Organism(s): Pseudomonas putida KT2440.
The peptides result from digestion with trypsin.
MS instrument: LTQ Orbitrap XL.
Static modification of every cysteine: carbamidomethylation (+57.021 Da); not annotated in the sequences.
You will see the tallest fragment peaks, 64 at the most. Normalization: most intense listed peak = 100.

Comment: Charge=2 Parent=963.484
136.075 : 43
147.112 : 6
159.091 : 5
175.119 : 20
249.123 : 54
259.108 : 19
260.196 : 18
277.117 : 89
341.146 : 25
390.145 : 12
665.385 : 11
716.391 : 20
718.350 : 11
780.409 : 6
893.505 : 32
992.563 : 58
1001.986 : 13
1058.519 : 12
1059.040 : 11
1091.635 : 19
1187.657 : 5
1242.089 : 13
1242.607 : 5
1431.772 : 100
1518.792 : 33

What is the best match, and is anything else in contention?
- EFMSPDQVVIDYIELK 99%

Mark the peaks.
- immonium Y, 136.075
- y1, 147.112
- a2, 249.123
- b2-H2O, 259.108
- y2, 260.196
- b2, 277.117
- int PDQ, 341.146
- b3-H2O, 390.145
- y5, 665.385
- y12++, 716.391
- y6, 780.409
- y7, 893.505
- y8, 992.563
- y9, 1091.635
- y12, 1431.772
- y13, 1518.792

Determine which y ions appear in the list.
y1, y2, y5, y6, y7, y8, y9, y12 and y13.

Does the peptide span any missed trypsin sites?
Missed sites: 0.